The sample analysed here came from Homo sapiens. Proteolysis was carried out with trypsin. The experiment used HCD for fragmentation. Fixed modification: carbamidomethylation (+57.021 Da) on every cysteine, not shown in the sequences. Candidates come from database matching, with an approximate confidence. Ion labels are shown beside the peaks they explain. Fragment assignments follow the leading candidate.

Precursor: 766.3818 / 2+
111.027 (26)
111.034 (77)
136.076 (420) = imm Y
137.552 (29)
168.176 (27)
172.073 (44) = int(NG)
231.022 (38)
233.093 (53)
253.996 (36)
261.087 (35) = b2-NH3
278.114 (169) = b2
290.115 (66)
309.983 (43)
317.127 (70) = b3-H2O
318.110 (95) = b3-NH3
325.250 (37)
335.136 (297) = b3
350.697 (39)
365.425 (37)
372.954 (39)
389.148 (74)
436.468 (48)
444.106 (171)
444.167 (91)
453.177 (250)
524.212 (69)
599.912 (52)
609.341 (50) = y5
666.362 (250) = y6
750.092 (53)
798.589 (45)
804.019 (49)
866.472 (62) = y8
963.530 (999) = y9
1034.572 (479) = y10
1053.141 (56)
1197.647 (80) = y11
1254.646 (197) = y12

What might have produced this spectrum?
{"YNGYAPSIGFLSSR": "99%"}

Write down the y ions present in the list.
y5, y6, y8, y9, y10, y11 and y12.

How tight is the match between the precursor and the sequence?
The mass error is +1.5 ppm, as the calculated m/z is 766.3806.

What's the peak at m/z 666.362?
The peak at m/z 666.362 belongs to y6, i.e. the last 6 residues (GFLSSR), charge 1+.